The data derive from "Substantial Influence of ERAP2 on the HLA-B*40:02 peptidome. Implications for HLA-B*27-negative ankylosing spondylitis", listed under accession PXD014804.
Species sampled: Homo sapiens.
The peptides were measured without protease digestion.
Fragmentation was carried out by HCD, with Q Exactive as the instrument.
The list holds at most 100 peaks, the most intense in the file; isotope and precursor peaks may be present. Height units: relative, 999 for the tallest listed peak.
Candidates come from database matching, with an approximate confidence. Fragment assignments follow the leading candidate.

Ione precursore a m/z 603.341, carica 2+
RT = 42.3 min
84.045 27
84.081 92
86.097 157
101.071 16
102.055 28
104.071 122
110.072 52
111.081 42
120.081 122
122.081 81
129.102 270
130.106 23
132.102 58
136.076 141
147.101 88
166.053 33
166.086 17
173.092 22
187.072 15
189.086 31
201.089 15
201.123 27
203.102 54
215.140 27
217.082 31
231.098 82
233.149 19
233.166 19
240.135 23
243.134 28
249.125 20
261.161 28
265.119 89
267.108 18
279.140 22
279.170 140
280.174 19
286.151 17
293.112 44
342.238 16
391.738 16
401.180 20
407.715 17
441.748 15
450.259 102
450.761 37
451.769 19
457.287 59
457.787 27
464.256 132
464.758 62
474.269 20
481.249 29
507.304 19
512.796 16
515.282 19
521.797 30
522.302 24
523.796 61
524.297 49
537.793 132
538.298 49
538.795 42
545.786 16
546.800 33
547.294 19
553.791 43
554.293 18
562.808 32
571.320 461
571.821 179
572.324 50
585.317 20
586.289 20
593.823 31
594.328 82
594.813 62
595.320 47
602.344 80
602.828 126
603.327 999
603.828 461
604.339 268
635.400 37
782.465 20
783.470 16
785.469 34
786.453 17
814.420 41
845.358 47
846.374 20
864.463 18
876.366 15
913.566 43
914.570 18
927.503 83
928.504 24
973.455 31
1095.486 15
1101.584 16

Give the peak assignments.
132.10 is y1 | 279.17 is y2 | 785.47 is y6 | 913.57 is y7 | 457.29 is y7(2+) | 293.11 is b2 | 814.42 is b6 | 407.72 is b6(2+) | 927.50 is b7 | 464.26 is b7(2+) | 537.79 is b8(2+) | 261.16 is y2-18 | 512.80 is y8-18(2+) | 265.12 is a2 | 594.33 is precursor-18(2+) | 507.30 is internal KQHI | 84.05 is imm. E-18 | 84.08 is imm. K-17 | 86.10 is imm. L/I | 101.07 is imm. Q | 102.06 is imm. E | 110.07 is imm. H | 120.08 is imm. F | 136.08 is imm. Y | 280.17 is y2 iso1 | 457.79 is y7(2+) iso1 | 464.76 is b7(2+) iso1 | 538.30 is b8(2+) iso1 | 538.80 is b8(2+) iso2 | 914.57 is y7 iso1 | 928.50 is b7 iso1

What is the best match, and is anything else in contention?
YEKKQHIFL
Posterior probability: 0.90
Lower-ranked matches: -

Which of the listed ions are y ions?
y1, y2, y6 and y7.

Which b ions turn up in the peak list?
b2, b6, b7 and b8.